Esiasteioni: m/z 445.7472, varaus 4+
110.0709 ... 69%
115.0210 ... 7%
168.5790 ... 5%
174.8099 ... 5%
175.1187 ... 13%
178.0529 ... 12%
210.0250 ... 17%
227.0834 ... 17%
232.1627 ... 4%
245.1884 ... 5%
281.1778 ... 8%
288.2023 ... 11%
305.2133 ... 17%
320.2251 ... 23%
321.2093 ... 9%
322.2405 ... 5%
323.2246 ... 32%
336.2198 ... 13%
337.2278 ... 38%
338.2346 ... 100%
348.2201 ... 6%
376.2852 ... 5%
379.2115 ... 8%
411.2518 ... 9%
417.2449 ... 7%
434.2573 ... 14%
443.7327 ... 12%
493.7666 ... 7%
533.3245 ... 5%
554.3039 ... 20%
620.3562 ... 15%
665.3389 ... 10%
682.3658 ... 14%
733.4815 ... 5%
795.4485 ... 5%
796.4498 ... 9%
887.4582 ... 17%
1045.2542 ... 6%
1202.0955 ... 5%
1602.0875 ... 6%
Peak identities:
175.1187: y1
288.2023: y2
417.2449: y3
554.3039: y4
682.3658: y5
795.4485: y6
434.2573: b1
533.3245: b2
620.3562: b3
379.2115: b4++
443.7327: b5++
665.3389: y5-NH3
110.0709: imm H
305.2133: intact tag
Top candidate: (tmtpro)-EVSHEVIQHELR (99%)
Mods: a TMTpro tag on the N-terminus
Cleavages seen: 11 of 11
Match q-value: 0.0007
Protein's organism: Rattus norvegicus
Measured neutral mass: 1778.960 Da
Residues the ladder does not order: none

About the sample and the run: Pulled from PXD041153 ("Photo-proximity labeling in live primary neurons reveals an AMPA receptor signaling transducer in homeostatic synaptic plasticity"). Sample origin: Rattus norvegicus. Recorded for this sample: material: primary neurons. The peptides come from proteins digested with trypsin. Instrument used: Orbitrap Exploris 480. Fragment peaks have been charge-reduced to 1+ wherever their charge could be determined.